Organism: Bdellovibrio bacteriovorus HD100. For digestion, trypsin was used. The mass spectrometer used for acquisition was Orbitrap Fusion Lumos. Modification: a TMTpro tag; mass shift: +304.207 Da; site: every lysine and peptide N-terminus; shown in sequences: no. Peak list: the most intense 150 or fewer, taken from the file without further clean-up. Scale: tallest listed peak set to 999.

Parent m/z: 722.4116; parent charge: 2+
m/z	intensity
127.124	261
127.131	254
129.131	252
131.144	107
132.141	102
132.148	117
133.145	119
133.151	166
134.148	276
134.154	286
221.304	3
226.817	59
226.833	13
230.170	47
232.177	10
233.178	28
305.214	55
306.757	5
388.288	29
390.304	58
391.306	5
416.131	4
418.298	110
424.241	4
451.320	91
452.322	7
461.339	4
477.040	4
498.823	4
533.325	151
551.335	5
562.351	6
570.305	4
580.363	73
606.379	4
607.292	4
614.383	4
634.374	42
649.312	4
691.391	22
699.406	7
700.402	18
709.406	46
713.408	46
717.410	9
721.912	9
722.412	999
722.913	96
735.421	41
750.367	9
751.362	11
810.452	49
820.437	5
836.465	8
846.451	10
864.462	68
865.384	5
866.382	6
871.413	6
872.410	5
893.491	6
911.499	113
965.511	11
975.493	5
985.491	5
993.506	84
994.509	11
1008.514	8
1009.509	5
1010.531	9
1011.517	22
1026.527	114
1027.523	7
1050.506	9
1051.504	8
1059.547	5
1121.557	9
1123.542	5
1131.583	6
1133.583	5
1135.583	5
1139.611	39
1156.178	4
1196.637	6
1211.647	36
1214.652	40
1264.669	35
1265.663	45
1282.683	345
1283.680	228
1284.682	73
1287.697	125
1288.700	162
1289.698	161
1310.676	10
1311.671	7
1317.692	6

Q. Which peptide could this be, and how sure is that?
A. IDTTEEK (confidence 0.99)

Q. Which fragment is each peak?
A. 127.124 (reporter ion) | 127.131 (reporter ion) | 129.131 (reporter ion) | 131.144 (reporter ion) | 132.141 (reporter ion) | 132.148 (reporter ion) | 133.145 (reporter ion) | 133.151 (reporter ion) | 134.148 (reporter ion) | 134.154 (reporter ion) | 305.214 (whole tag) | 390.304 (a1) | 391.306 (a1 isotope) | 418.298 (b1) | 451.320 (y1) | 452.322 (y1 isotope) | 533.325 (b2) | 562.351 (y2-H2O) | 580.363 (y2) | 606.379 (a3) | 634.374 (b3) | 691.391 (y3-H2O) | 709.406 (y3) | 713.408 (precursor-H2O^2+) | 717.410 (b4-H2O) | 722.412 (precursor^2+) | 722.913 (precursor^2+ isotope) | 735.421 (b4) | 810.452 (y4) | 836.465 (a5) | 846.451 (b5-H2O) | 864.462 (b5) | 893.491 (y5-H2O) | 911.499 (y5) | 965.511 (a6) | 975.493 (b6-H2O) | 993.506 (b6) | 994.509 (b6 isotope) | 1008.514 (y6-H2O) | 1009.509 (y6-H2O isotope) | 1026.527 (y6) | 1027.523 (y6 isotope)

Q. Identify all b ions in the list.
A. b1, b2, b3, b4, b5 and b6.

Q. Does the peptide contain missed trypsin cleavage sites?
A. Count: 0.

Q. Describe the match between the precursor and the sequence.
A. Error -1.9 ppm vs. calculated m/z 722.4130.

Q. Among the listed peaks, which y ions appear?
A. y1, y2, y3, y4, y5 and y6.